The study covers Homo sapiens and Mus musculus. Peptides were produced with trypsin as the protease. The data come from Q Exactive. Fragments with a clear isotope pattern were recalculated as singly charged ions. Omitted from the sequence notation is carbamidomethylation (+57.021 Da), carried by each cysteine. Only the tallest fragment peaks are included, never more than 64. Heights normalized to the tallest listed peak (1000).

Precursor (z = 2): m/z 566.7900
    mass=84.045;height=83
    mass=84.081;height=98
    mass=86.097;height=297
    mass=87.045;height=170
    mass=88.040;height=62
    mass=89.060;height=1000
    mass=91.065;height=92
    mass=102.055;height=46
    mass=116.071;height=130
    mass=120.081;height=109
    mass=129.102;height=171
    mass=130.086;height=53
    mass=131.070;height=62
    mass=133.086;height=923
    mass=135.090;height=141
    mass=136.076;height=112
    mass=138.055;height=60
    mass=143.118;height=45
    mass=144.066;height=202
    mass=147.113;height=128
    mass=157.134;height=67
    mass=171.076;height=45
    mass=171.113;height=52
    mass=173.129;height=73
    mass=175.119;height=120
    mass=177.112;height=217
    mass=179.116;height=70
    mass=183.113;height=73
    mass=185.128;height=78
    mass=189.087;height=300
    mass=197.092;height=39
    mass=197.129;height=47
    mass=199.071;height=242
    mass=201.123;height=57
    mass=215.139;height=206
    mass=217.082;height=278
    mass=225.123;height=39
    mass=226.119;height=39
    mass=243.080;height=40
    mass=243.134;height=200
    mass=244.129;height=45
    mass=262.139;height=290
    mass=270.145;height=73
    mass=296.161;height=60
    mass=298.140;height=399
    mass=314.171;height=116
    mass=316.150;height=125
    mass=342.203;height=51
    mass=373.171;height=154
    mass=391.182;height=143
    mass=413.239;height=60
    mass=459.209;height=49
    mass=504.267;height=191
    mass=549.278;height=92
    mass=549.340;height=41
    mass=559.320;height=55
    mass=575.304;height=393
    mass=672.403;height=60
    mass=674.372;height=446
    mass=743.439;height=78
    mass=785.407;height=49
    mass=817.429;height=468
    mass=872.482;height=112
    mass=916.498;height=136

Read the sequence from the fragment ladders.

A neutral mass of 1131.565 Da follows from the precursor at m/z 566.7900 with charge 2+.

y ions, from the C-terminus, starting at water plus a proton (19.018):
y1 147.113: +128.095 = K
y2 262.139: +115.026 = D
y3 391.182: +129.043 = E
y4 504.267: +113.085 = L/I
y5 575.304: +71.037 = A
y6 674.372: +99.068 = V
y7 817.429: +143.057 = E(+14.02)
y8 916.498: +99.069 = V
Final y -> MH+: 216.07 = a gap, perhaps D + T, or E + S

b series, N-terminal residue first, counted from a proton (1.007):
b2 217.082: +216.075 = a gap, perhaps D + T, or E + S
b3 316.150: +99.068 = V
b4 459.209: +143.059 = E(+14.02)

Putting the steps together: [216.075 Da]VE(+14.02)VALEDK. This is not a full sequence. Leu and Ile weigh the same, so both are written L.

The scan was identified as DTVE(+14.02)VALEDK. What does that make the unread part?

216.075: DT, 216.075 by calculation
Its calculated mass is 1131.566 Da, and the precursor gives 1131.565.

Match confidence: highly likely, 90%
Ions assigned:
mz,ion
147.113,y1
262.139,y2
391.182,y3
504.267,y4
575.304,y5
674.372,y6
817.429,y7
916.498,y8
217.082,b2
316.150,b3
459.209,b4
129.102,y1-18
130.086,y1-17
244.129,y2-18
373.171,y3-18
199.071,b2-18
298.140,b3-18
88.040,a1
189.087,a2
143.118,internal VA-28
157.134,internal AL-28
171.113,internal VA
173.129,internal TV-28
183.113,internal TV-18
185.128,internal AL
201.123,internal TV
215.139,internal VE(+14.02)-28
225.123,internal VE(+14.02)-18
243.134,internal VE(+14.02)
296.161,internal E(+14.02)VA-18
314.171,internal E(+14.02)VA
342.203,internal VE(+14.02)V
413.239,internal VE(+14.02)VA
84.045,Imm-E-18
84.081,Imm-K-17
86.097,Imm-L/I
102.055,Imm-E